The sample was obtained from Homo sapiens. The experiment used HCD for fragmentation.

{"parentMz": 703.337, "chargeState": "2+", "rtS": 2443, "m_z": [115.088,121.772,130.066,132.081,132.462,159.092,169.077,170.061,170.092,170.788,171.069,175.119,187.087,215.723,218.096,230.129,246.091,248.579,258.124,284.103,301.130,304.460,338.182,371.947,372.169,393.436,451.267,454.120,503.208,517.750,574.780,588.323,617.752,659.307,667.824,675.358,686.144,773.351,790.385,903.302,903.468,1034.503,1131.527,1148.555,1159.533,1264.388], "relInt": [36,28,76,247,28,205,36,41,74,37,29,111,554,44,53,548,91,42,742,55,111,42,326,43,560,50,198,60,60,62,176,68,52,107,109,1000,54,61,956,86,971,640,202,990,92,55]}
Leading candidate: AWNMLDSHLYR (high)
Chemical formula: C63H92N18O17S | Matched intensity: 82% | Bond coverage: 10 of 10 | Source protein: Galactosylceramide sulfotransferase (GAL3ST1, Q99999) | Organism: Homo sapiens
Assignments:
m/z 675.358: y_5
m/z 1148.555: y_9
m/z 903.468: y_7
m/z 790.385: y_6
m/z 258.124: b_2
m/z 1034.503: y_8
m/z 372.169: b_3
m/z 230.129: a_2
m/z 338.182: y_2
m/z 159.092: immonium W
m/z 1131.527: y_9-17
m/z 451.267: y_3
m/z 574.780: y_9(2+)
m/z 175.119: y_1
m/z 301.130: internal WN
m/z 667.824: y_10(2+)
m/z 659.307: y_10-17(2+)
m/z 246.091: internal NM
m/z 588.323: y_4
m/z 517.750: y_8(2+)
m/z 773.351: y_6-17
m/z 503.208: b_4
m/z 218.096: internal NM-28